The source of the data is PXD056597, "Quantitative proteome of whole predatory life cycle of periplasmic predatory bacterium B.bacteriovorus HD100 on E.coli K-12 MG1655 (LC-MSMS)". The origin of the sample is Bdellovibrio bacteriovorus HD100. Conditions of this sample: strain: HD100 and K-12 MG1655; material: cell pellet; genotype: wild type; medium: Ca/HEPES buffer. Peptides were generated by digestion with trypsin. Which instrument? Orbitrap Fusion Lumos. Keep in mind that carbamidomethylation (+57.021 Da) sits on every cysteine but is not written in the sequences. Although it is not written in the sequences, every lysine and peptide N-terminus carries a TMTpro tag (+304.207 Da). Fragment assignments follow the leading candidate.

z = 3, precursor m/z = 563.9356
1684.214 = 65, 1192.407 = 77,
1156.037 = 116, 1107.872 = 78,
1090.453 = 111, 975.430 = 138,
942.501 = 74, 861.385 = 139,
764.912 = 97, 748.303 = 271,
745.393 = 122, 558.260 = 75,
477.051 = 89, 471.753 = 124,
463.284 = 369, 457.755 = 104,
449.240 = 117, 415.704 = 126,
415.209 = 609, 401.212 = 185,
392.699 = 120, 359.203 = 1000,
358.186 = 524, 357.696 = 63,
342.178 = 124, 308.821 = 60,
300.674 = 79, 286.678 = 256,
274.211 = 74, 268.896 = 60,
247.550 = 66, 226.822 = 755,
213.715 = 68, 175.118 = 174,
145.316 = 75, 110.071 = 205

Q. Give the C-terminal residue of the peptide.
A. R, that is, arginine.

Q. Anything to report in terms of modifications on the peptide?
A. No, nothing to report.

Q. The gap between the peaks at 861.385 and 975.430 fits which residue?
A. The interval measures 114.045 and matches asparagine (N), residue mass 114.043.

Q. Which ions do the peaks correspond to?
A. y3 = 359.203, b5++ = 415.209, b4++ = 358.186, b2 = 463.284, y6 = 748.303, imm(H) = 110.071, y1 = 175.118, y7 = 861.385, y8 = 975.430, y3-NH3 = 342.178, b6++ = 471.753, y9 = 1090.453, b3++ = 300.674, parent-NH3+++ = 558.260, b6 = 942.501

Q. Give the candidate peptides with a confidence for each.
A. TGHDNLCNDPSR
Posterior probability: 0.99
Other contenders: none close

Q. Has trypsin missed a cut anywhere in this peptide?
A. Count: 0.

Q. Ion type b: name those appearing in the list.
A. b2, b3, b4, b5 and b6.

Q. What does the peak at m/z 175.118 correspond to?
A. m/z 175.118: y1, the last residue (R), charge 1+.

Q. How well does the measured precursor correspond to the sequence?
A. By calculation the m/z is 563.9360, which means an error of -0.7 ppm.